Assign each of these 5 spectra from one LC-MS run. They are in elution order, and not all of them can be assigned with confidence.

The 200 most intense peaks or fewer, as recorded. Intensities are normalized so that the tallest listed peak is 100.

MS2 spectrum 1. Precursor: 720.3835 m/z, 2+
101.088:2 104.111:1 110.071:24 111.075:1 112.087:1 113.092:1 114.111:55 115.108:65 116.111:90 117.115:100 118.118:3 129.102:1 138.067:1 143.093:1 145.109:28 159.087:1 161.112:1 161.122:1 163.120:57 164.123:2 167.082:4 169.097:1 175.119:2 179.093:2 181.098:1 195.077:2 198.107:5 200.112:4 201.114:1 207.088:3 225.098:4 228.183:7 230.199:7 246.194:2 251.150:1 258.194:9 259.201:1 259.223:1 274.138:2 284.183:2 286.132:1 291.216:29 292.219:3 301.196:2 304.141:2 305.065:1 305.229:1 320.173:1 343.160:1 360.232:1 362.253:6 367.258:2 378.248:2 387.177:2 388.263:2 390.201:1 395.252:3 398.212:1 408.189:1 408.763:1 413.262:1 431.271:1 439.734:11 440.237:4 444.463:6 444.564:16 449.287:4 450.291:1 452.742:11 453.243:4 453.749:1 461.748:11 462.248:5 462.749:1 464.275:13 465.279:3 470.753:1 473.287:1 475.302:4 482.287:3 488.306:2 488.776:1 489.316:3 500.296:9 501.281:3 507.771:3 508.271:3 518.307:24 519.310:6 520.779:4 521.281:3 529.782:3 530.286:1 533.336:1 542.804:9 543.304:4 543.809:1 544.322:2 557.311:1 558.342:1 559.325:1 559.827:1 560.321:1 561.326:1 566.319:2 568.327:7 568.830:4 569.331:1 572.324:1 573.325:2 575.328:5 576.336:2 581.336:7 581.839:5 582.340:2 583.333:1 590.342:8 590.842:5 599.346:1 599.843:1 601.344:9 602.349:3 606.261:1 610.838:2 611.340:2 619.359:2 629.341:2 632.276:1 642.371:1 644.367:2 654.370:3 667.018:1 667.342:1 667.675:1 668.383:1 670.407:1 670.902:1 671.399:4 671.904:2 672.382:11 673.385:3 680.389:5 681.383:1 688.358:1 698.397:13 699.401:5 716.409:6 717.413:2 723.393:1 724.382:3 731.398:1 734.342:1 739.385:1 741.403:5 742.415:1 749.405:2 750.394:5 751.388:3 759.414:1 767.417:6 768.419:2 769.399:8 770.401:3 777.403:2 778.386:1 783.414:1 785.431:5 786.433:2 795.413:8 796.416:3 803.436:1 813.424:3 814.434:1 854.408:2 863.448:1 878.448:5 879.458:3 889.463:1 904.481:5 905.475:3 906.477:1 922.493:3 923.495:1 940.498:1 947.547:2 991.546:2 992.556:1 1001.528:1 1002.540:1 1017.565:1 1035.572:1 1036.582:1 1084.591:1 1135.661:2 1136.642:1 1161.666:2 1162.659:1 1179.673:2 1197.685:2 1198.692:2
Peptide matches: no confident match
Neutral mass: 1438.752 Da

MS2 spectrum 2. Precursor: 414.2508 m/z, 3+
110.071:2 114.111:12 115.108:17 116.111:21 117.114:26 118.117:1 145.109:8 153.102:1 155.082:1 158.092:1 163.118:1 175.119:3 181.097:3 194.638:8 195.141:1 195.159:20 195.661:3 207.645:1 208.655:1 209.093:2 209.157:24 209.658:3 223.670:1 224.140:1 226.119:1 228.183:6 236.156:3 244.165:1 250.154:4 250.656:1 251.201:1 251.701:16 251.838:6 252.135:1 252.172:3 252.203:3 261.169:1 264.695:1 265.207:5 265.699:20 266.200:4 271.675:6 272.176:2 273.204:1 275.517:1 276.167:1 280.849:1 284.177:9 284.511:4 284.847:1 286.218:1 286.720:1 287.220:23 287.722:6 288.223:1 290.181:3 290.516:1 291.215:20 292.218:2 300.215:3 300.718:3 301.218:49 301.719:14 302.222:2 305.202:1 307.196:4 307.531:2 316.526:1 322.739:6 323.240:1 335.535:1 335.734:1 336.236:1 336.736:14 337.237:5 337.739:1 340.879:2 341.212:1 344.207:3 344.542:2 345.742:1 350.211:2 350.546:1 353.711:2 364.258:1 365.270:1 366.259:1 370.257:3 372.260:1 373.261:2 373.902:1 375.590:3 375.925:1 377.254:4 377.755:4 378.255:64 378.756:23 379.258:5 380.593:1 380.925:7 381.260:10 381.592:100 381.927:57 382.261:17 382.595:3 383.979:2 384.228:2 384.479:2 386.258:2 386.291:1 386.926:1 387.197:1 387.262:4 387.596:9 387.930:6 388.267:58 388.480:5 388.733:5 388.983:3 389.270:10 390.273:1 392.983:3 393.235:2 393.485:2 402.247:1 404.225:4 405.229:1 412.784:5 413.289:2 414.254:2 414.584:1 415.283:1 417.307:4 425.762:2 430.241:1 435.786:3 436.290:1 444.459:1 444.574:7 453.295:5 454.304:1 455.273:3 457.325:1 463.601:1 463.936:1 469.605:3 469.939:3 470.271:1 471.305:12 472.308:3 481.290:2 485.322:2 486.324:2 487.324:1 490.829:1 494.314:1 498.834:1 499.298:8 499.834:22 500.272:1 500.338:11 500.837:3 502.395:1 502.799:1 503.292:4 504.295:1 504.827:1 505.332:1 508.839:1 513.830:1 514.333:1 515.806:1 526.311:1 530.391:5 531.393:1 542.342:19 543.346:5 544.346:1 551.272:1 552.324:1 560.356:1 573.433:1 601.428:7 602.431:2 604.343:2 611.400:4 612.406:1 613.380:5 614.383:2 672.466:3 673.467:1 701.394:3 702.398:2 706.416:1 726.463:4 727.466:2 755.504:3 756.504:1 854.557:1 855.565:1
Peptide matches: {"(itraq4)-K(itraq4)LAAT(ph)PK(itraq4)": 0.75}
Neutral mass: 1239.731 Da
Fragment assignments: 114.111 [reporter]; 115.108 [reporter]; 116.111 [reporter]; 117.114 [reporter]; 118.117 [reporter isotope]; 145.109 [cleaved tag]; 194.638 [y2^2+]; 195.141 [y2^2+ isotope]; 209.157 [b1^2+]; 209.658 [b1^2+ isotope]; 236.156 [y3-98^2+]; 265.699 [b2^2+]; 266.200 [b2^2+ isotope]; 271.675 [y4-98^2+]; 272.176 [y4-98^2+ isotope]; 273.204 [y1-18]; 291.215 [y1]; 292.218 [y1 isotope]; 301.218 [b3^2+]; 301.719 [b3^2+ isotope]; 302.222 [b3^2+ 2nd isotope]; 307.196 [y5-98^2+]; 336.736 [b4^2+]; 337.237 [b4^2+ isotope]; 337.739 [b4^2+ 2nd isotope]; 370.257 [y2-18]; 378.255 [b5-98^2+]; 378.756 [b5-98^2+ isotope]; 379.258 [b5-98^2+ 2nd isotope]; 381.592 [p-98^3+]; 381.927 [p-98^3+ isotope]; 382.261 [p-98^3+ 2nd isotope]; 382.595 [p-98^3+ 3rd isotope]; 388.267 [y2]; 414.254 [p^3+]; 414.584 [p^3+ isotope]; 417.307 [b1]; 471.305 [y3-98]; 472.308 [y3-98 isotope]; 502.395 [a2]; 530.391 [b2]; 531.393 [b2 isotope]; 542.342 [y4-98]; 543.346 [y4-98 isotope]; 544.346 [y4-98 2nd isotope]; 551.272 [y3-18]; 573.433 [a3]; 601.428 [b3]; 602.431 [b3 isotope]; 613.380 [y5-98]; 614.383 [y5-98 isotope]; 672.466 [b4]; 673.467 [b4 isotope]; 726.463 [y6-98]; 727.466 [y6-98 isotope]; 755.504 [b5-98]; 756.504 [b5-98 isotope]

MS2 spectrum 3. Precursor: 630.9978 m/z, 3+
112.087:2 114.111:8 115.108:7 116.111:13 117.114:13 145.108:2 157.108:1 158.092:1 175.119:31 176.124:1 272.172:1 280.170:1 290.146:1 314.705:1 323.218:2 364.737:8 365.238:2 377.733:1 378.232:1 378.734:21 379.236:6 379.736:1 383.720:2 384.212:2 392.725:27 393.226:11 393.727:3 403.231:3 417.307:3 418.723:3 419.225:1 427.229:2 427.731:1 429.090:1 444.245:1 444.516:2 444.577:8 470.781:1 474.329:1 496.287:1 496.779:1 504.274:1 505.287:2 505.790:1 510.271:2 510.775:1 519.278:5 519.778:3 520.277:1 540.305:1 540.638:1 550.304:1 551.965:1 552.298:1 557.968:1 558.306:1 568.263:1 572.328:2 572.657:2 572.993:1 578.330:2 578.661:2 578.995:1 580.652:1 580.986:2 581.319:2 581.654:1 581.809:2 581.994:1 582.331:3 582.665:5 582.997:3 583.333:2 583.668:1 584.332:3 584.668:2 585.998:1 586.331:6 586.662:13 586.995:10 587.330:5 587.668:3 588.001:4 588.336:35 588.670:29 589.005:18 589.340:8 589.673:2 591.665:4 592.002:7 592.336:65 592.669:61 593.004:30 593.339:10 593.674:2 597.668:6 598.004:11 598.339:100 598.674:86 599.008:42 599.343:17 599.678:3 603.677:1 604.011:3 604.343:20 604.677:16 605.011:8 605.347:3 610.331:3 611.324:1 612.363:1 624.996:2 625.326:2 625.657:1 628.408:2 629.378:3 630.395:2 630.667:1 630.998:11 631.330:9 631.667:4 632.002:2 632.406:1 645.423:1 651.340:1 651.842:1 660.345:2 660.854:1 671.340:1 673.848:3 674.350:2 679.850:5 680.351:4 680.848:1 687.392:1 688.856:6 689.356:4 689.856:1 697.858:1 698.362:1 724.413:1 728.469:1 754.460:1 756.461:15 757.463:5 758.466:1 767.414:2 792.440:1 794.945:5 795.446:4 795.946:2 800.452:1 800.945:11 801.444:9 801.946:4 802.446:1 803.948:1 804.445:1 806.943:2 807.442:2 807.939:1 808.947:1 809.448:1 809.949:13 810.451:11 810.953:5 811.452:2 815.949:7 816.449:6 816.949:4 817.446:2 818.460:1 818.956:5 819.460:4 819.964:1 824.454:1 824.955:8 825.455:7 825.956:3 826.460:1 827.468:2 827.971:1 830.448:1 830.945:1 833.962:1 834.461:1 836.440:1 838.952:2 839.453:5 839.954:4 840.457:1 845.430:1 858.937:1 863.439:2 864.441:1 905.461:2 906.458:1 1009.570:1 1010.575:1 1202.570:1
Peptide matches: {"(itraq4)-K(itraq4)GPGQPSS(ph)PQRLDR": 0.95}
Neutral mass: 1889.972 Da | Order not shown by the fragments: P3-G4, P6-S7
Fragment assignments: 112.087 [imm. R-17]; 114.111 [reporter]; 115.108 [reporter]; 116.111 [reporter]; 117.114 [reporter]; 145.108 [cleaved tag]; 157.108 [y1-18]; 158.092 [y1-17]; 175.119 [y1]; 176.124 [y1 isotope]; 280.170 [y4^2+]; 290.146 [y2]; 314.705 [b4^2+]; 378.734 [b5^2+]; 379.236 [b5^2+ isotope]; 379.736 [b5^2+ 2nd isotope]; 383.720 [y6-18^2+]; 384.212 [y6-17^2+]; 392.725 [y6^2+]; 393.226 [y6^2+ isotope]; 393.727 [y6^2+ 2nd isotope]; 403.231 [y3]; 417.307 [b1]; 470.781 [b7^2+]; 474.329 [b2]; 505.287 [b8-98^2+]; 505.790 [b8-98^2+ isotope]; 519.278 [y9-98^2+]; 519.778 [y9-98^2+ isotope]; 520.277 [y9-98^2+ 2nd isotope]; 568.263 [y9^2+]; 598.339 [p-98^3+]; 598.674 [p-98^3+ isotope]; 599.008 [p-98^3+ 2nd isotope]; 599.343 [p-98^3+ 3rd isotope]; 610.331 [int(PQRLD)]; 611.324 [int(PQRLD) isotope]; 624.996 [p-18^3+]; 625.326 [p-18^3+ isotope]; 625.657 [p-18^3+ 2nd isotope]; 628.408 [b4]; 630.998 [p^3+]; 631.330 [p^3+ isotope]; 631.667 [p^3+ 2nd isotope]; 632.002 [p^3+ 3rd isotope]; 660.345 [y12-98^2+]; 660.854 [y12-98^2+ isotope]; 687.392 [y5]; 688.856 [y13-98^2+]; 689.356 [y13-98^2+ isotope]; 689.856 [y13-98^2+ 2nd isotope]; 728.469 [a5]; 756.461 [b5]; 757.463 [b5 isotope]; 758.466 [b5 2nd isotope]; 767.414 [y6-17]; 809.949 [b13-98^2+]; 810.451 [b13-98^2+ isotope]; 810.953 [b13-98^2+ 2nd isotope]; 811.452 [b13-98^2+ 3rd isotope]; 858.937 [b13^2+]; 1009.570 [b8-98]; 1010.575 [b8-98 isotope]

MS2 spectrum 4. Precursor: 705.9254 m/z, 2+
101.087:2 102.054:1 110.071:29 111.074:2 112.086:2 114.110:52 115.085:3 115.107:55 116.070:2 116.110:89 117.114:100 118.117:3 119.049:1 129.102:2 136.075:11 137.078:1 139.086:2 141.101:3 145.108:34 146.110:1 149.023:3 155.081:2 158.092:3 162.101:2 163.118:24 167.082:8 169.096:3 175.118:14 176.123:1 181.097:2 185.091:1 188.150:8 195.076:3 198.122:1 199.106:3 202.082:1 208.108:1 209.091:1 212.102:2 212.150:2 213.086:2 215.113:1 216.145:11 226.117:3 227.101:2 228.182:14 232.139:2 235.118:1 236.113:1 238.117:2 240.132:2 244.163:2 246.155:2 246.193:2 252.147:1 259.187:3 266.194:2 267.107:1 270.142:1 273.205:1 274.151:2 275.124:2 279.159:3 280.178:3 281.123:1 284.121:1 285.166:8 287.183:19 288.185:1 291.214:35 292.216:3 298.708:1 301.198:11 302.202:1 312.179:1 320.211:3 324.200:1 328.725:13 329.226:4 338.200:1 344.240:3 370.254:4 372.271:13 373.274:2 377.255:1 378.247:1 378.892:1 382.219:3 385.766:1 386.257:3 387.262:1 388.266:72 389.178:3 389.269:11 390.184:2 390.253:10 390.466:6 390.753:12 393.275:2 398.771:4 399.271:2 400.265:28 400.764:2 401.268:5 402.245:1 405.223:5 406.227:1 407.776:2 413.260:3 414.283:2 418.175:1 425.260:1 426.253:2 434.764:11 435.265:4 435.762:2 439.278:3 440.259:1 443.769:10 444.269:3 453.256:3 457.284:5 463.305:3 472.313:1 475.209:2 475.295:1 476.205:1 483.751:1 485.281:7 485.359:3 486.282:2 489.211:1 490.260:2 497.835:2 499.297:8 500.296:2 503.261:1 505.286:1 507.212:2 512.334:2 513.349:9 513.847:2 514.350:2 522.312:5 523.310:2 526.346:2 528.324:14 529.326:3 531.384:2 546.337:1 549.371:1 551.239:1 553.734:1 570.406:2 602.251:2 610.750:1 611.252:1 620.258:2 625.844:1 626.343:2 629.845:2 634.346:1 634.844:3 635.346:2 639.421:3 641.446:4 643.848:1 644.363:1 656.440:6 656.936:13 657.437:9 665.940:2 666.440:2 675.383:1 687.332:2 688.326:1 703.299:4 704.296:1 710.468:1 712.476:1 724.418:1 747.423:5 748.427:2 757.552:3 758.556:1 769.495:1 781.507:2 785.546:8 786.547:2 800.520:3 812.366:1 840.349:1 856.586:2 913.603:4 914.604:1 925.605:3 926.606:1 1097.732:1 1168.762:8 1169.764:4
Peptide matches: {"(itraq4)-AALLK(itraq4)AS(ph)PK(itraq4)": 0.95}
Neutral mass: 1409.836 Da | Order not shown by the fragments: none
Fragment assignments: 114.110 [reporter]; 115.107 [reporter]; 116.110 [reporter]; 117.114 [reporter]; 118.117 [reporter isotope]; 145.108 [cleaved tag]; 146.110 [cleaved tag isotope]; 188.150 [a1]; 216.145 [b1]; 259.187 [a2]; 273.205 [y1-18]; 287.183 [b2]; 288.185 [b2 isotope]; 291.214 [y1]; 292.216 [y1 isotope]; 370.254 [y2-18]; 372.271 [a3]; 373.274 [a3 isotope]; 388.266 [y2]; 389.269 [y2 isotope]; 393.275 [b5^2+]; 400.265 [b3]; 401.268 [b3 isotope]; 457.284 [y3-98]; 463.305 [b7-98^2+]; 485.359 [a4]; 513.349 [b4]; 514.350 [b4 isotope]; 528.324 [y4-98]; 529.326 [y4-98 isotope]; 549.371 [y8-98^2+]; 570.406 [int(ALLK(itraq4))]; 656.936 [p-98^2+]; 657.437 [p-98^2+ isotope]; 757.552 [a5]; 758.556 [a5 isotope]; 785.546 [b5]; 786.547 [b5 isotope]; 800.520 [y5-98]; 856.586 [b6]; 913.603 [y6-98]; 914.604 [y6-98 isotope]; 925.605 [b7-98]; 926.606 [b7-98 isotope]; 1097.732 [y8-98]

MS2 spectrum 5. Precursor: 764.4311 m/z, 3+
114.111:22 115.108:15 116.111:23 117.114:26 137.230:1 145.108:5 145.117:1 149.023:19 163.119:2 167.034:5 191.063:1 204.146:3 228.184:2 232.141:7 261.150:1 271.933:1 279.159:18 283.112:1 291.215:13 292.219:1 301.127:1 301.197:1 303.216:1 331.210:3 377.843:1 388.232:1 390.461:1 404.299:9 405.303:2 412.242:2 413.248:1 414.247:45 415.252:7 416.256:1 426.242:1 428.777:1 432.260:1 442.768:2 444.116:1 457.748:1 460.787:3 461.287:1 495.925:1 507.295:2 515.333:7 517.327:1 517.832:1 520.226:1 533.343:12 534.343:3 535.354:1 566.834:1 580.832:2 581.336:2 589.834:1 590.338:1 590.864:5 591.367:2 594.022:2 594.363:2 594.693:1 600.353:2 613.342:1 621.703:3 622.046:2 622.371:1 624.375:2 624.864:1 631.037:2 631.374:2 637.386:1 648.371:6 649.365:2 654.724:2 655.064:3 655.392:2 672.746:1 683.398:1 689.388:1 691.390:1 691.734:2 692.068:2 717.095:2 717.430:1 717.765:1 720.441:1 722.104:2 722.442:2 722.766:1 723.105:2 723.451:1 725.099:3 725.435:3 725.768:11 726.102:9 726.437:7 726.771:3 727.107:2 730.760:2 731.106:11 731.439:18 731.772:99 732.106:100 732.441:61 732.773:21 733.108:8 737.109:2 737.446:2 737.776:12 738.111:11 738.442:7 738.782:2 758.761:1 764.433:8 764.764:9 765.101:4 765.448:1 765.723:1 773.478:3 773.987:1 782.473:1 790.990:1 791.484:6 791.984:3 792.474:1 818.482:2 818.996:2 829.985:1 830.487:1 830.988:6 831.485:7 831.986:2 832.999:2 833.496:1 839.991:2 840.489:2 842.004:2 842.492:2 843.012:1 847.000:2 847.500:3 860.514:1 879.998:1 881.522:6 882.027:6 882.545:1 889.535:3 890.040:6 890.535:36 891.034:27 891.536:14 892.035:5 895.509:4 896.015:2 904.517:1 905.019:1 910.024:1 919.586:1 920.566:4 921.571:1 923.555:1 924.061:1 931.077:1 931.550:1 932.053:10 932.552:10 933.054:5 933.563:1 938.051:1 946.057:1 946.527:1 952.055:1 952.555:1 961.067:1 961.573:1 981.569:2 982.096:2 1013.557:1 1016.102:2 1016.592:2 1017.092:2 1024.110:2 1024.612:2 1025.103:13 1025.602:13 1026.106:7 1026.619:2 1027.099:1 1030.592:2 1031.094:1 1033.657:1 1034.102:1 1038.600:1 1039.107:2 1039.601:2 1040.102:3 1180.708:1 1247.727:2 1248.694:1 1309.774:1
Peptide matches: {"(itraq4)-SVT(ph)PTK(itraq4)EFLK(itraq4)DEIK(itraq4)": 0.99}
Neutral mass: 2290.271 Da | Order not shown by the fragments: none
Fragment assignments: 114.111 [reporter]; 115.108 [reporter]; 116.111 [reporter]; 117.114 [reporter]; 145.108 [cleaved tag]; 204.146 [a1]; 232.141 [b1]; 291.215 [y1]; 292.219 [y1 isotope]; 303.216 [a2]; 331.210 [b2]; 388.232 [int(K(itraq4)D)]; 404.299 [y2]; 405.303 [y2 isotope]; 414.247 [b3-98]; 415.252 [b3-98 isotope]; 416.256 [b3-98 2nd isotope]; 460.787 [y5^2+]; 461.287 [y5^2+ isotope]; 507.295 [b7-98^2+]; 515.333 [y3-18]; 517.327 [y6^2+]; 517.832 [y6^2+ isotope]; 533.343 [y3]; 534.343 [y3 isotope]; 535.354 [y3 2nd isotope]; 580.832 [b8-98^2+]; 581.336 [b8-98^2+ isotope]; 590.864 [y7^2+]; 591.367 [y7^2+ isotope]; 594.022 [y11^3+]; 594.363 [y11^3+ isotope]; 594.693 [y11^3+ 2nd isotope]; 600.353 [int(PTK(itraq4)E)]; 648.371 [y4]; 649.365 [y4 isotope]; 731.772 [p-98^3+]; 732.106 [p-98^3+ isotope]; 732.441 [p-98^3+ 2nd isotope]; 732.773 [p-98^3+ 3rd isotope]; 758.761 [p-17^3+]; 764.433 [p^3+]; 764.764 [p^3+ isotope]; 765.101 [p^3+ 2nd isotope]; 765.448 [p^3+ 3rd isotope]; 773.478 [b10-98^2+]; 773.987 [b10-98^2+ isotope]; 782.473 [y9-18^2+]; 791.484 [y9^2+]; 791.984 [y9^2+ isotope]; 792.474 [y9^2+ 2nd isotope]; 830.988 [b11-98^2+]; 831.485 [b11-98^2+ isotope]; 831.986 [b11-98^2+ 2nd isotope]; 842.004 [y10^2+]; 842.492 [y10^2+ isotope]; 881.522 [y11-18^2+]; 882.027 [y11-18^2+ isotope]; 890.535 [y11^2+]; 891.034 [y11^2+ isotope]; 891.536 [y11^2+ 2nd isotope]; 892.035 [y11^2+ 3rd isotope]; 895.509 [b12-98^2+]; 896.015 [b12-98^2+ isotope]; 920.566 [y5]; 921.571 [y5 isotope]; 932.053 [y12-98^2+]; 932.552 [y12-98^2+ isotope]; 933.054 [y12-98^2+ 2nd isotope]; 933.563 [y12-98^2+ 3rd isotope]; 952.055 [b13-98^2+]; 952.555 [b13-98^2+ isotope]; 1033.657 [y6]; 1309.774 [y8]

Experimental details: The sample was obtained from Homo sapiens. Quantitative phosphoproteomics comparing a metastatic clone of the colorectal cancer cell line HCT116 with its non-metastatic parent clone. Sample conditions: strain: HCT116; material: cells; extract: IMAC phosphopeptide enrichment; itraq mix: metastatic clone (116, 117) and non-metastatic parent clone (114, 115). Proteolytic enzyme: trypsin. Spectrometer: LTQ Orbitrap Velos.